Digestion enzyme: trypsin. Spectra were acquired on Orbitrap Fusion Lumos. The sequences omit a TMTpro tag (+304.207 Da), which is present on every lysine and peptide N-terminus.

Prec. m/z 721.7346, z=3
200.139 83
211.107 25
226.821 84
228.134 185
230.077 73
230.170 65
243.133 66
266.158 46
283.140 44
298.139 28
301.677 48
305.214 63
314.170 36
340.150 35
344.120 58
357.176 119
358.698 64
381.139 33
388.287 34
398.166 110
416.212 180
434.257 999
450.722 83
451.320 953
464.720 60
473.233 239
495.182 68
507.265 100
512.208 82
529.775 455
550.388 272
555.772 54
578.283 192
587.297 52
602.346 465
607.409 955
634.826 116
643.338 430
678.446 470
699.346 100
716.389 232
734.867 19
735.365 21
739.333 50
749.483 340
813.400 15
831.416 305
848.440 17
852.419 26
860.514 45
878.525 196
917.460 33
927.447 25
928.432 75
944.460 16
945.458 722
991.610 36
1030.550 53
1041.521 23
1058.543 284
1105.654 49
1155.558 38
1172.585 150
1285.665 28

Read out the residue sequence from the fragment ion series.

The 3+ precursor ion, m/z 721.7346, has neutral mass 2162.182 Da.

The y ions, taken from the C-terminus, build up from water plus a proton (19.018):
y1 451.320: +432.302 = K(+304.21)
y2 550.388: +99.068 = V
y3 607.409: +57.021 = G
y4 678.446: +71.037 = A
y5 749.483: +71.037 = A
y6 878.525: +129.042 = E
y7 991.610: +113.085 = L/I
y8 1105.654: +114.044 = N
Whole peptide (MH+) minus the last y ion: 1057.54 = a gap, not read here

Starting from a proton (1.007), the b series reads from the N-terminus:
b1 434.257: +433.250 = E with the terminal +304.21
b3 602.346: +168.089 = a gap that may be A + P (this step gives no order)
b4 716.389: +114.043 = N
b5 831.416: +115.027 = D
b6 945.458: +114.042 = N
b7 1058.543: +113.085 = L/I
b8 1172.585: +114.042 = N
b9 1285.665: +113.080 = L/I

Partial sequence: E[168.089]NDNLNLEAAGVK. L stands for leucine or isoleucine, which have the same mass.

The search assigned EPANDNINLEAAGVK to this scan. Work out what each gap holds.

168.089 Da is PA, whose residues add up to 168.090.
Calculated mass 2162.183 Da; observed 2162.182 Da.

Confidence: confident, 99%
Marked peaks: 200.14 -> int. NI-CO; 228.13 -> int. NI; 230.08 -> int. ND; 243.13 -> int. LE; 283.14 -> int. PAN; 305.21 -> tag ion; 314.17 -> int. LEA; 344.12 -> int. NDN; 357.18 -> int. NLE; 398.17 -> int. PAND; 434.26 -> b1; 451.32 -> y1; 512.21 -> int. PANDN; 550.39 -> y2; 602.35 -> b3; 607.41 -> y3; 678.45 -> y4; 716.39 -> b4; 749.48 -> y5; 813.40 -> b5-H2O; 831.42 -> b5; 860.51 -> y6-H2O; 878.53 -> y6; 917.46 -> a6; 927.45 -> b6-H2O; 928.43 -> b6-NH3; 945.46 -> b6; 991.61 -> y7; 1030.55 -> a7; 1041.52 -> b7-NH3; 1058.54 -> b7; 1105.65 -> y8; 1155.56 -> b8-NH3; 1172.59 -> b8; 1285.67 -> b9